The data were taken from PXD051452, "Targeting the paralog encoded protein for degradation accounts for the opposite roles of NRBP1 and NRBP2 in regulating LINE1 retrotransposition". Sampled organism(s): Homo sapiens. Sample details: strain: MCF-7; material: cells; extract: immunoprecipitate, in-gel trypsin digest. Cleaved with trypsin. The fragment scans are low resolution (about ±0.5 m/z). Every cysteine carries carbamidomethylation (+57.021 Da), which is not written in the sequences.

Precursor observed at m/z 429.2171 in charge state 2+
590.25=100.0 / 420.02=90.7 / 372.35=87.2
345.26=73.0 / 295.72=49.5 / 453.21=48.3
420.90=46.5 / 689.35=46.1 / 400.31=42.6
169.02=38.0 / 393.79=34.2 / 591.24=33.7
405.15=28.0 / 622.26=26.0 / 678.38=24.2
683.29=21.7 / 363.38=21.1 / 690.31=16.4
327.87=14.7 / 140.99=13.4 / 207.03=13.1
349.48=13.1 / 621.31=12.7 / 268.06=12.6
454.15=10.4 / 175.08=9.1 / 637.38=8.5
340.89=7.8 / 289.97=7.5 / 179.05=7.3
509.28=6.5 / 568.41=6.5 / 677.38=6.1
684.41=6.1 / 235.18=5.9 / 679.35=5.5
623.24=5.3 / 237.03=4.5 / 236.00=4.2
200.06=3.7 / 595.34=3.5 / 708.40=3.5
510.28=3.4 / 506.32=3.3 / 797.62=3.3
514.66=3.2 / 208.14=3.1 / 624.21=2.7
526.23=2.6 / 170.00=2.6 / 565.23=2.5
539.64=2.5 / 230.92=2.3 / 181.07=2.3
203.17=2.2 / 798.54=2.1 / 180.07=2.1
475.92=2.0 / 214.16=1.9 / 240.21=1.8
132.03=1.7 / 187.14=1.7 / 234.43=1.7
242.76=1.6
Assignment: (+26.02)-AAVHYDR
Estimated probability: 0.40
Precursor neutral mass: 856.420 Da
Explained peaks:
590.25=100.0 [y4] / 420.02=90.7 [parent-H2O++] / 372.35=87.2 [unassigned]
345.26=73.0 [y5++] / 295.72=49.5 [y4++] / 453.21=48.3 [y3]
420.90=46.5 [unassigned] / 689.35=46.1 [y5] / 400.31=42.6 [unassigned]
169.02=38.0 [b2] / 393.79=34.2 [unassigned] / 591.24=33.7 [y4 13C]
405.15=28.0 [b4] / 622.26=26.0 [unassigned] / 678.38=24.2 [unassigned]
683.29=21.7 [b6] / 363.38=21.1 [unassigned] / 690.31=16.4 [y5 13C]
327.87=14.7 [unassigned] / 140.99=13.4 [a2] / 207.03=13.1 [unassigned]
349.48=13.1 [unassigned] / 621.31=12.7 [unassigned] / 268.06=12.6 [b3]
454.15=10.4 [y3 13C] / 175.08=9.1 [y1] / 637.38=8.5 [unassigned]
340.89=7.8 [unassigned] / 289.97=7.5 [y2] / 179.05=7.3 [unassigned]
509.28=6.5 [unassigned] / 568.41=6.5 [b5] / 677.38=6.1 [unassigned]
684.41=6.1 [b6 13C] / 235.18=5.9 [unassigned] / 679.35=5.5 [unassigned]
623.24=5.3 [unassigned] / 237.03=4.5 [unassigned] / 236.00=4.2 [unassigned]
200.06=3.7 [unassigned] / 595.34=3.5 [unassigned] / 708.40=3.5 [unassigned]
510.28=3.4 [unassigned] / 506.32=3.3 [unassigned] / 797.62=3.3 [unassigned]
514.66=3.2 [unassigned] / 208.14=3.1 [unassigned] / 624.21=2.7 [unassigned]
526.23=2.6 [unassigned] / 170.00=2.6 [unassigned] / 565.23=2.5 [unassigned]
539.64=2.5 [unassigned] / 230.92=2.3 [unassigned] / 181.07=2.3 [unassigned]
203.17=2.2 [unassigned] / 798.54=2.1 [unassigned] / 180.07=2.1 [unassigned]
475.92=2.0 [unassigned] / 214.16=1.9 [unassigned] / 240.21=1.8 [a3]
132.03=1.7 [unassigned] / 187.14=1.7 [unassigned] / 234.43=1.7 [unassigned]
242.76=1.6 [unassigned]